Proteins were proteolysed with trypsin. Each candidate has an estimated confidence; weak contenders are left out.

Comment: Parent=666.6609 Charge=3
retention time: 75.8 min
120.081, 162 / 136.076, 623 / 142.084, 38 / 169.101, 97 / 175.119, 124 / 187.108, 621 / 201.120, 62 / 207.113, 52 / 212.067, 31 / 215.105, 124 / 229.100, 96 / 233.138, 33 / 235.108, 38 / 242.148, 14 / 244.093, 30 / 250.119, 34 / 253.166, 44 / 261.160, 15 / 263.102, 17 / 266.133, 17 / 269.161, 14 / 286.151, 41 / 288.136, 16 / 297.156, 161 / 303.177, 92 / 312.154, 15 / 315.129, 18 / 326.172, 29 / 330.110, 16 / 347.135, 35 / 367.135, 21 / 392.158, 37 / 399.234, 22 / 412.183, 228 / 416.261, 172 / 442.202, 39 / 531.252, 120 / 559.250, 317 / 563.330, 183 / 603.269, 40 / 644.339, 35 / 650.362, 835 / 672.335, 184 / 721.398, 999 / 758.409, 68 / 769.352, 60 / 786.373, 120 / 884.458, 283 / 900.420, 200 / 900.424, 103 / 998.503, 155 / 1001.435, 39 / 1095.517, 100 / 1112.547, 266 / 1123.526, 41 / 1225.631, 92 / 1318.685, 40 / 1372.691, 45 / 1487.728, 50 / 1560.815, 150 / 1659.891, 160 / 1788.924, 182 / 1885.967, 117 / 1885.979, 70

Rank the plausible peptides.
DVPAQDFINNYASFLQR 0.99

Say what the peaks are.
120.081  imm. F
136.076  imm. Y
175.119  y1+
187.108  a2+
207.113  int(YA-CO)
215.105  b2+
235.108  int(YA)
242.148  int(LQ)
244.093  int(QD)
261.160  int(FI)
263.102  int(DF)
286.151  y2-NH3+
297.156  int(PAQ)
303.177  y2+
312.154  b3+
315.129  int(AQD)
392.158  int(NNY)
399.234  y3-NH3+
412.183  int(PAQD)
416.261  y3+
559.250  int(PAQDF)
563.330  y4+
650.362  y5+
672.335  int(PAQDFI)
721.398  y6+
884.458  y7+
998.503  y8+
1095.517  y9-NH3+
1112.547  y9+
1225.631  y10+
1372.691  y11+
1487.728  y12+

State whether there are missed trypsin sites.
Missed cleavages: none.

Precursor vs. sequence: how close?
m/z (calc) = 666.6620; error = -1.7 ppm.

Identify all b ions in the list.
b2 and b3.

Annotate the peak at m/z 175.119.
Peak m/z 175.119 -> y1+: the last residue (R), charge 1+.